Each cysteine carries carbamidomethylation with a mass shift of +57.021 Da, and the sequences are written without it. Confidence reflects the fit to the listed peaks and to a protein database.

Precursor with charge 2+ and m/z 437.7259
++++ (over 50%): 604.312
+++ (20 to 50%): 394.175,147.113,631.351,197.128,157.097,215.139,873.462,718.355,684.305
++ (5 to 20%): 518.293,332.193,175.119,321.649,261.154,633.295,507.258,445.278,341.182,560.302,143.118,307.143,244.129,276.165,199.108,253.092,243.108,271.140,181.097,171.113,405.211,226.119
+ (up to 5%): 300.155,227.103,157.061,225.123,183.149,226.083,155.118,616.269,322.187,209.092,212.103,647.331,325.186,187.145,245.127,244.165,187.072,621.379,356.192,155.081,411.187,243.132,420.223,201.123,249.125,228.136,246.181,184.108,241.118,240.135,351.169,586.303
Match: GVNPLSCK
Probability correct: 99%
Next best: none found
Modifications: only the fixed ones | Molecular formula: C36H63N11O12S | Calculated mass: 873.4378 Da | Mass error: -0.7 ppm | Explained intensity: 38% | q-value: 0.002 | From protein: rRNA-processing protein UTP23 homolog (C34E10.10, Q95QS4) | Order not shown by the fragments: G1-V2
What each peak is: 147.113 y1, 307.143 y2, 394.175 y3, 507.258 y4, 604.312 y5, 718.355 y6, 157.097 b2, 271.140 b3, 245.127 y4-H2O++, 586.303 y5-H2O, 351.169 b4-NH3, 325.186 internal NPL

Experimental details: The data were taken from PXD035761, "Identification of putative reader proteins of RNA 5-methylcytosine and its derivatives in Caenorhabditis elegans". This sample is of Caenorhabditis elegans origin. Cleavage enzyme: trypsin. The instrument was Q Exactive. Note that fragments of known charge are reported as if singly charged.